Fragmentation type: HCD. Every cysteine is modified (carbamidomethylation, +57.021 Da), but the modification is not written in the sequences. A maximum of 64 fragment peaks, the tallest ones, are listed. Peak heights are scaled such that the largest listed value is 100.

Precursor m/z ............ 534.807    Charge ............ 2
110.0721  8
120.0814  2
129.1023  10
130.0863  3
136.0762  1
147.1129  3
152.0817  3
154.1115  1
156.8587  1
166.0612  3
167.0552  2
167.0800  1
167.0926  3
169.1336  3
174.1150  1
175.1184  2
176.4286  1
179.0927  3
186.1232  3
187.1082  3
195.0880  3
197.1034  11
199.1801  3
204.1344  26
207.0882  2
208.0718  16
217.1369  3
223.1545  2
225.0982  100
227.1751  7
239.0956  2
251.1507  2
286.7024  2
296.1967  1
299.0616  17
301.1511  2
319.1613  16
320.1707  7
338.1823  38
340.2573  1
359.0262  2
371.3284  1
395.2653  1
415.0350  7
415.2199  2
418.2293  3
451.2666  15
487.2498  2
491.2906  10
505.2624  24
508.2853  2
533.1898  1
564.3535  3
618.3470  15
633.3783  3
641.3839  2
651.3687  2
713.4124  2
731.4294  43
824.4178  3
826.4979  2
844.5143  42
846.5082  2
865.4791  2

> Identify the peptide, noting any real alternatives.
SHILISVDGK (firm, 99%)

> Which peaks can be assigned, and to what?
147.11: y1 +K
204.13: y2 +G
319.16: y3 +D
418.23: y4 +V
505.26: y5 +S
618.35: y6 +I
731.43: y7 +L
844.51: y8 +I
491.29: y9++ +H
225.10: b2 +SH
338.18: b3 +I
451.27: b4 +L
564.35: b5 +I
865.48: b8 +SVD
129.10: y1-H2O
130.09: y1-NH3
186.12: y2-H2O
187.11: y2-NH3
301.15: y3-H2O
487.25: y5-H2O
826.50: y8-H2O
207.09: b2-H2O
320.17: b3-H2O
633.38: b6-H2O
197.10: a2
199.18: internal-IL-CO
223.15: internal-HI-CO
227.18: internal-IL
251.15: internal-HI
340.26: internal-ILI
415.22: internal-ISVD
110.07: imm. H

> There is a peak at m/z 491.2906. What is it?
The peak at m/z 491.2906 belongs to y9++, i.e. the last 9 residues (HILISVDGK), charge 2+.